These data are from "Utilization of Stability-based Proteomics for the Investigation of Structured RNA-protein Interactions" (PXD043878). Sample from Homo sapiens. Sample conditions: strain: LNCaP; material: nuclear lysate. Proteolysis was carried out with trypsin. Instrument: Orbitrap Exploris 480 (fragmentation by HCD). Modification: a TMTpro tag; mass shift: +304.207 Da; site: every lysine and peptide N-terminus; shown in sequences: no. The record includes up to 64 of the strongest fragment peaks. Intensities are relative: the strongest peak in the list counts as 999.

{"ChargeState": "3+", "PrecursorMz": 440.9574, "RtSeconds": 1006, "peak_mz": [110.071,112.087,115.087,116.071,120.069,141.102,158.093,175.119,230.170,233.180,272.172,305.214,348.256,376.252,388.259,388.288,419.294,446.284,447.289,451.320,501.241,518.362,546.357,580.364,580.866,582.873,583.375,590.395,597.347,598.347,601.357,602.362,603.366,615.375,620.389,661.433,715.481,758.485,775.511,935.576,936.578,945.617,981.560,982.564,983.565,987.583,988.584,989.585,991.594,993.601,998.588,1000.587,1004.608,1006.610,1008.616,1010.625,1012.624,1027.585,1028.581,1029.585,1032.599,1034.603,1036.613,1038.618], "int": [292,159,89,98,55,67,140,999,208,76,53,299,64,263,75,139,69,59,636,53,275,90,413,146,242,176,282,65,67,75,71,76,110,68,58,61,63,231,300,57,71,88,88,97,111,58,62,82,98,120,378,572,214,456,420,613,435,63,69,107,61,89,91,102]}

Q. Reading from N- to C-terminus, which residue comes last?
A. Arginine, i.e. R.

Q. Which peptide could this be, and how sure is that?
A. AAVPAKR, 95%

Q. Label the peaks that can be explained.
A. 175.119 (y1), 447.289 (b2), 546.357 (b3), 775.511 (y4), 305.214 (whole tag), 376.252 (b1), 758.485 (y4-NH3), 112.087 (immonium R-NH3), 158.093 (y1-NH3), 518.362 (a3), 945.617 (y6), 388.259 (y4^2), 419.294 (a2), 590.395 (y2-NH3), 348.256 (a1), 661.433 (y3-NH3)